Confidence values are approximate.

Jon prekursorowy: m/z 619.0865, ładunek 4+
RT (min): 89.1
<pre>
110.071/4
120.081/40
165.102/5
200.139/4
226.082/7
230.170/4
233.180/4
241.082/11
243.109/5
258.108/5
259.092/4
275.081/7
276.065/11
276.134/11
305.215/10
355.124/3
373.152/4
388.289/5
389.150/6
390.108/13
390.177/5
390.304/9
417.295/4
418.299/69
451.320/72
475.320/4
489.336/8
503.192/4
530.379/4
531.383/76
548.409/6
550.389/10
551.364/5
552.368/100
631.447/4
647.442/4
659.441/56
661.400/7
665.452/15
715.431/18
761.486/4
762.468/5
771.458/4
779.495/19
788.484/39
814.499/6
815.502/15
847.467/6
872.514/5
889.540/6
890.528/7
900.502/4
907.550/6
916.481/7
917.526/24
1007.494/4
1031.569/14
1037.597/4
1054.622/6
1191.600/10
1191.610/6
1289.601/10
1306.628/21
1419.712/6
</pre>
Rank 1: [TMTpro]-LLQEENC[Carbamidomethyl]DIFQNLTK[TMTpro]
Reliability: 99%
Not ruled out: none
Modified residues: a TMTpro tag on the N-terminus, carbamidomethylation on C7 and a TMTpro tag on K15 | Elemental formula: C96[13C]14H179N23[15N]4O34S | Matched intensity: 83% | Bonds covered: 14 of 14 | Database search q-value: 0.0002 | Observed mass: 2472.317 Da | Residues whose order the peaks leave open: none
Ions assigned:
451.320 y1
552.368 y2
665.452 y3
779.495 y4
907.550 y5
1054.622 y6
418.299 b1
531.383 b2
659.441 b3
788.484 b4
917.526 b5
1031.569 b6
1191.600 b7
1306.628 b8
1419.712 b9
647.442 y3-18
761.486 y4-18
762.468 y4-17
889.540 y5-18
890.528 y5-17
1037.597 y6-17
771.458 b4-17
900.502 b5-17
1289.601 b8-17
390.304 a1
631.447 a3
241.082 internal EE-18
243.109 internal QN
258.108 internal QE
259.092 internal EE
275.081 internal NC[Carbamidomethyl]
276.065 internal C[Carbamidomethyl]D
276.134 internal FQ
389.150 internal C[Carbamidomethyl]DI
390.108 internal NC[Carbamidomethyl]D
390.177 internal FQN
503.192 internal NC[Carbamidomethyl]DI
120.081 imm F
305.215 cleaved tag

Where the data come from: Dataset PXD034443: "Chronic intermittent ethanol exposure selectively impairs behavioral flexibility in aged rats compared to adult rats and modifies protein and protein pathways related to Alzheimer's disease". Sample origin: Rattus norvegicus. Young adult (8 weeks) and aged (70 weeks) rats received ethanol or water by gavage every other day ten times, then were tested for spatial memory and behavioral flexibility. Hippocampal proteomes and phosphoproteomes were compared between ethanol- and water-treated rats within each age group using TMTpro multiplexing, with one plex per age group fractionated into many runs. Experimental condition: material: hippocampus; time: aged (70 weeks old at start); tmt mix: ethanol gavage and water gavage rats; fraction: 4. Protease for the digest: trypsin. The instrument in this experiment was Q Exactive HF.